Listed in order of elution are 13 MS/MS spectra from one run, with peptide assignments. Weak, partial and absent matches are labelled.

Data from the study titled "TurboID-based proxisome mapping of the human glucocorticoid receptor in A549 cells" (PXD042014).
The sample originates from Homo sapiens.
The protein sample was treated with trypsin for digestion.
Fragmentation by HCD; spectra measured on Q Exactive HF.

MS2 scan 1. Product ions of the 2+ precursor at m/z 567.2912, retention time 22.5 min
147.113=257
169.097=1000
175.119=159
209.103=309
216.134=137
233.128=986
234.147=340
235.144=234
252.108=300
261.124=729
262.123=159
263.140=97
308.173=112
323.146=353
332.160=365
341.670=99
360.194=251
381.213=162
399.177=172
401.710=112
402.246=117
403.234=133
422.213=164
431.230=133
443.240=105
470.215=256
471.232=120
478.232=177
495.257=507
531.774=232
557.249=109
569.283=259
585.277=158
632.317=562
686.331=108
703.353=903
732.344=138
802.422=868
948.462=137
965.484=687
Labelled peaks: y1 147.113 | y2 234.147 | y3 381.213 | y4 495.257 | y5 632.317 | y6 703.353 | y7 802.422 | y7++ 401.710 | y8 965.484 | y9++ 531.774 | b2 169.097 | b3 332.160 | b4 431.230 | y2-H2O 216.134 | y4-NH3 478.232 | y6-NH3 686.331 | y8-NH3 948.462 | a4 403.234 | int AH 209.103 | int PY-CO 233.128 | int YV-CO 235.144 | int HN 252.108 | int PY 261.124 | int YV 263.140 | int VAH 308.173 | int AHN 323.146 | int PYV 360.194 | int HNF 399.177 | int VAHN 422.213 | int AHNF 470.215
Suggested sequence: APYVAHNFSK
Reliability: high
Alternative assignments: none close
Chemical formula: C53H76N14O14
Calculated mass: 1132.5665 Da
Mass error: +1.1 ppm
Intensity explained: 88%
Bond coverage: 9 of 9
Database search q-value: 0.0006

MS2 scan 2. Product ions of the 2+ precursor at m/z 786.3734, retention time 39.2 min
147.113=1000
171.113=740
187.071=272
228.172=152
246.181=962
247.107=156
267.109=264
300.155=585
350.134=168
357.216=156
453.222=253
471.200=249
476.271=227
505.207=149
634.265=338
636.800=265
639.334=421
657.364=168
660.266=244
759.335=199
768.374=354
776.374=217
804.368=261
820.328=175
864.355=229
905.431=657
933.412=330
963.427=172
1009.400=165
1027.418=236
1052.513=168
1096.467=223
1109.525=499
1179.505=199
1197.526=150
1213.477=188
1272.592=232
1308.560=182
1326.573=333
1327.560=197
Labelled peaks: y1 147.113 | y2 246.181 | y4 476.271 | y5 639.334 | y6 768.374 | y7 905.431 | y7++ 453.222 | y8 1052.513 | y9 1109.525 | y10 1272.592 | y10++ 636.800 | b2 171.113 | b3 300.155 | b7 804.368 | b8 933.412 | b9 1096.467 | b10 1197.526 | b11 1326.573 | y2-H2O 228.172 | y3-H2O 357.216 | b10-H2O 1179.505 | b11-H2O 1308.560 | a7 776.374 | int GE 187.071 | int HE 267.109 | int GEY 350.134 | int GFHE 471.200
Suggested sequence: LGEYGFHEYTEVK
Reliability: high
Alternative assignments: none close
Chemical formula: C73H102N16O23
Calculated mass: 1570.7304 Da
Mass error: +1.2 ppm
Intensity explained: 78%
Bond coverage: 11 of 12
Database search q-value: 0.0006

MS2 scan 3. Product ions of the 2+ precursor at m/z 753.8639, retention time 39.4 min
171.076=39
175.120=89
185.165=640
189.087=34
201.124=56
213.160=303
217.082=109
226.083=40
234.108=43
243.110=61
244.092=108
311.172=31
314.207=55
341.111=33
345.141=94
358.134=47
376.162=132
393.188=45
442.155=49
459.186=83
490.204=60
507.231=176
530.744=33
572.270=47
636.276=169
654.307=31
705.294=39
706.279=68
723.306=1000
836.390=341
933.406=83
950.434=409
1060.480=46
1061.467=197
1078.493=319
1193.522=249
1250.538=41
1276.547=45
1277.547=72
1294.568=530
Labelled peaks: y1 175.120 | y2 393.188 | y3 507.231 | y4 636.276 | y5 723.306 | y6 836.390 | y7 950.434 | y8 1078.493 | y9 1193.522 | y10 1294.568 | b2 213.160 | b3 314.207 | y2-NH3 376.162 | y3-NH3 490.204 | y5-H2O 705.294 | y5-NH3 706.279 | y7-NH3 933.406 | y8-H2O 1060.480 | y8-NH3 1061.467 | y8-H2O++ 530.744 | y10-H2O 1276.547 | y10-NH3 1277.547 | b6-NH3 654.307 | a2 185.165 | int TD-CO 189.087 | int VT 201.124 | int TD 217.082 | int QN 243.110 | int DQ 244.092 | int TDQ 345.141 | int DQN 358.134 | int TDQN 459.186
Suggested sequence: LVTDQNISENW(+31.99)R
Reliability: fairly high
Alternative assignments: none close
Chemical formula: C63H99N19O24
Calculated mass: 1505.7110 Da
Mass error: +1.5 ppm
Intensity explained: 95%
Bond coverage: 10 of 11
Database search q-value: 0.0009

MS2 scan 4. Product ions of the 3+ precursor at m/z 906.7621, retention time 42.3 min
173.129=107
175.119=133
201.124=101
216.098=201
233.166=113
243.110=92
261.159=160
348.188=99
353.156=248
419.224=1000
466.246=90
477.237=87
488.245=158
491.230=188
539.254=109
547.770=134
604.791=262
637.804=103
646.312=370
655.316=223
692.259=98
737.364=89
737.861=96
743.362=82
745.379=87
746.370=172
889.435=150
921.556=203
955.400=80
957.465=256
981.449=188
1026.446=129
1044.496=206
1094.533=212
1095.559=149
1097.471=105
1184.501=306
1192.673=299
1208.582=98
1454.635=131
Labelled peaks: y3 261.159 | y4 348.188 | y5 419.224 | b2 216.098 | b3 353.156 | b4 466.246 | b9 981.449 | b9++ 491.230 | b10 1094.533 | b10++ 547.770 | b11 1208.582 | b11++ 604.791 | b12++ 655.316 | b7-H2O 743.362 | b10-NH3++ 539.254 | b12-H2O++ 646.312 | b14-H2O++ 746.370 | int TV-CO 173.129 | int TV 201.124
Suggested sequence: TNHIGHTGYLNTVTVSPDGSLC(+31.99)ASGGK
Reliability: very low
Alternative assignments: none close

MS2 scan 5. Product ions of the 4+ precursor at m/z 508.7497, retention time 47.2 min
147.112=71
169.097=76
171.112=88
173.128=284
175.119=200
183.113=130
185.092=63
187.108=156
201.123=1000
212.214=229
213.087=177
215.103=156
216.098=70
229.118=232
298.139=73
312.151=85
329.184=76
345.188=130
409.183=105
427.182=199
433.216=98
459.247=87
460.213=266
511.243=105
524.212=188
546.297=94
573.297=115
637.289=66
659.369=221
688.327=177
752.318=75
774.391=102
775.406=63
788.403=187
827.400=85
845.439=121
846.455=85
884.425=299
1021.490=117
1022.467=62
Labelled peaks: y1 147.112 | y6 827.400 | y7 884.425 | y8 1021.490 | y8++ 511.243 | b2 215.103 | a2 187.108
Suggested sequence: VDISAPDVDVHGPDW(+31.99)HLK
Reliability: very low
Alternative assignments: none close

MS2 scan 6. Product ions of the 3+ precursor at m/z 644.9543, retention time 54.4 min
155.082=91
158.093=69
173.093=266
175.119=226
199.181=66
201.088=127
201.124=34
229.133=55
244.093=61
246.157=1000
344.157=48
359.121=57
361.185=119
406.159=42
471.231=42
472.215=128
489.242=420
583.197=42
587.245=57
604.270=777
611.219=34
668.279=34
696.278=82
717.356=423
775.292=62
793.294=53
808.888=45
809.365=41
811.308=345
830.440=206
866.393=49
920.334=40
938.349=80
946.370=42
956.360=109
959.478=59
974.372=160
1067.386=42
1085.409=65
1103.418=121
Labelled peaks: none made
Suggested sequence: no reliable match

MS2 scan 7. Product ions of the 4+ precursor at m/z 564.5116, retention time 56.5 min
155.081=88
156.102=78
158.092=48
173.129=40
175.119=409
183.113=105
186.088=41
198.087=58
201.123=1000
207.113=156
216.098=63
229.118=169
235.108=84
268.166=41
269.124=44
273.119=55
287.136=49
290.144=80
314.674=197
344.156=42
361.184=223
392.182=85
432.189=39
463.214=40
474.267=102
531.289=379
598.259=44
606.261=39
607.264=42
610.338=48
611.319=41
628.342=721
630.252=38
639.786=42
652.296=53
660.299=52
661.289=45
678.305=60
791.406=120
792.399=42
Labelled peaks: none made
Suggested sequence: unassigned

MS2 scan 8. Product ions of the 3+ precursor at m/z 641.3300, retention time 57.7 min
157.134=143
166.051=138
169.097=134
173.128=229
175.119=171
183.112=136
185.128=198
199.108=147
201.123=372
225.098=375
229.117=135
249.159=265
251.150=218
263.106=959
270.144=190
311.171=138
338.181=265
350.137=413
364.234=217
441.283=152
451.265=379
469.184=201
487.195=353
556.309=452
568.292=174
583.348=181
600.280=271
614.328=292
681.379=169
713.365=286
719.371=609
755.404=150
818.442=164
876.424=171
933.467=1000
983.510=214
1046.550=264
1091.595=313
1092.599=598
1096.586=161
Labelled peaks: y1 166.051 | y2 263.106 | y3 350.137 | y4 487.195 | y5 600.280 | y6 713.365 | y7 876.424 | b4 441.283 | b5 556.309 | b6 719.371 | b7 818.442 | b8 933.467 | b9 1046.550 | y2-CH4SO 199.108 | y4-H2O 469.184 | b2-NH3 183.112 | b3-NH3 311.171 | b5-NH3++ 270.144 | int LD-CO 201.123 | int HS 225.098 | int LD 229.117 | int IH 251.150 | int IHS 338.181 | int LIH 364.234 | int LIHS 451.265
Suggested sequence: KAQLDYVDLYLIHSPM(+15.99)
Reliability: high
Alternative assignments: none close
Chemical formula: C88H136N20O26S
Calculated mass: 1920.9655 Da
Mass error: +1.4 ppm
Intensity explained: 70%
Bond coverage: 12 of 15
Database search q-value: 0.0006

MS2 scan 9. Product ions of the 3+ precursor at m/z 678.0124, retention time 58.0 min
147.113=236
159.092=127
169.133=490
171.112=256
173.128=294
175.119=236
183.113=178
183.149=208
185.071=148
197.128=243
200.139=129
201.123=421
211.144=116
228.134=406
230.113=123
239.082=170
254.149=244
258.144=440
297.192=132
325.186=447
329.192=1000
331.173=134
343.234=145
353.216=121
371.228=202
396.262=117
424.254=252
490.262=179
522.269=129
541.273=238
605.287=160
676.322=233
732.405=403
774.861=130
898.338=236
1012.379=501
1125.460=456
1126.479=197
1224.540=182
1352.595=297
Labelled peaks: y1 147.113 | y5 490.262 | y6 605.287 | y7 676.322 | y8 898.338 | y9 1012.379 | y10 1125.460 | y11 1224.540 | y13 1352.595 | y15++ 774.861 | b2 201.123 | b4 371.228 | y2-H2O 200.139 | y3-NH3 258.144 | b2-H2O 183.113 | b4-H2O 353.216 | a2 173.128 | a4 343.234 | int PV-CO 169.133 | int LG 171.112 | int LP-CO 183.149 | int PV 197.128 | int LP 211.144 | int IN 228.134 | int TGA 230.113 | int PVG 254.149 | int PVGA 325.186 | int PVGAV 424.254
Suggested sequence: ISLGLPVGAVINC(+119.00)ADNTGAK
Reliability: fairly high
Alternative assignments: none close
Chemical formula: C85H146N24O29S2
Calculated mass: 2031.0129 Da
Mass error: +1.2 ppm
Intensity explained: 71%
Bond coverage: 12 of 19
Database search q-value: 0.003

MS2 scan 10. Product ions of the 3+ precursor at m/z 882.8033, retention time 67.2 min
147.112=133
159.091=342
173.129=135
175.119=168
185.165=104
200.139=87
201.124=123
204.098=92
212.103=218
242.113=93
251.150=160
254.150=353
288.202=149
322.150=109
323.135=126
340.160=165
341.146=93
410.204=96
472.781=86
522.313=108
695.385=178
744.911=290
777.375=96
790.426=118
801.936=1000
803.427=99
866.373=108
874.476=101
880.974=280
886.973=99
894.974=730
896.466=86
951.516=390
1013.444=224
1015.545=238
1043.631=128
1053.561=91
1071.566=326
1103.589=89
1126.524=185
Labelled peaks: y1 147.112 | y7 866.373 | y8 1013.444 | y9 1126.524 | y14++ 777.375
Suggested sequence: AAARPSLGRVLPGSSVLFLCDMQEK selected as M+1
Reliability: low
Alternative assignments: none close

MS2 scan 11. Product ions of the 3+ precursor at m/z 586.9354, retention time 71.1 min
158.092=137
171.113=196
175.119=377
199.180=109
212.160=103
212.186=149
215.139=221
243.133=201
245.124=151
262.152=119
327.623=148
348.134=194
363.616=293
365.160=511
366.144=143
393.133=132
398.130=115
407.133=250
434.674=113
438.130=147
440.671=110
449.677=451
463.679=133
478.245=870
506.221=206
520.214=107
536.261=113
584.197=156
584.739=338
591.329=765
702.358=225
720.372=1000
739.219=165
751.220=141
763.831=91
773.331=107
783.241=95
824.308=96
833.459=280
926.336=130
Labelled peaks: y1 175.119 | y2 262.152 | y3 365.160 | y4 478.245 | y5 591.329 | y6 720.372 | y7 833.459 | b2 171.113 | b9 926.336 | y1-NH3 158.092 | y2-NH3 245.124 | y3-NH3 348.134 | y6-H2O 702.358 | int IE-CO 215.139 | int IE 243.133
Suggested sequence: GLGTDEDSLIEIICSR, carrying a calcium ion in place of two protons (+37.947 Da) at an undetermined site
Reliability: fairly high
Alternative assignments: none close

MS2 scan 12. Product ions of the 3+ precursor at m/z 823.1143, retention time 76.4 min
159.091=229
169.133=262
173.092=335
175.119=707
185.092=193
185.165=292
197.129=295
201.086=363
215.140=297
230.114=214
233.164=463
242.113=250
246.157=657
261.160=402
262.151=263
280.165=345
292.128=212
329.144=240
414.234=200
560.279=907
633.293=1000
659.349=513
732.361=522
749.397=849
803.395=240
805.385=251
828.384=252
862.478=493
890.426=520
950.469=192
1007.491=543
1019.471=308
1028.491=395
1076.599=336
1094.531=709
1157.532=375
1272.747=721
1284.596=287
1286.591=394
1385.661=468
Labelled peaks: y1 175.119 | y2 246.157 | y7 749.397 | y8 862.478 | y10 1076.599 | y12 1272.747 | b2 292.128 | y7-NH3 732.361 | imm W 159.091
Suggested sequence: W(+3.99)TAISALEYGVPVTLIGEAVFAR
Reliability: low
Alternative assignments: none close

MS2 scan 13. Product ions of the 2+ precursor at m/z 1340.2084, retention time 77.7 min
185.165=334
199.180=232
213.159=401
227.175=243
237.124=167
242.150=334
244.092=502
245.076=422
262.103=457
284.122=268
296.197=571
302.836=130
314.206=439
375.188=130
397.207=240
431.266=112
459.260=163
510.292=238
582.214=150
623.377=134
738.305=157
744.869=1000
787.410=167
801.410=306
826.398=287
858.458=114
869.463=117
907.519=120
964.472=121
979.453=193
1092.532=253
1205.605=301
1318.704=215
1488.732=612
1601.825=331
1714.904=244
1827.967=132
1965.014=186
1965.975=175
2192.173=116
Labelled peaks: y2 262.103 | y3 375.188 | b2 213.159 | b3 314.206 | b18 1965.975 | y2-H2O 244.092 | y2-NH3 245.076 | b3-H2O 296.197 | b4-H2O 459.260 | a2 185.165 | int PGE 284.122 | int PGEL 397.207 | int PGELL 510.292 | int PGELLL 623.377
Suggested sequence: IVTYPGELLLQ(+0.98)GVHDDVDIILLQD
Reliability: medium
Alternative assignments: none close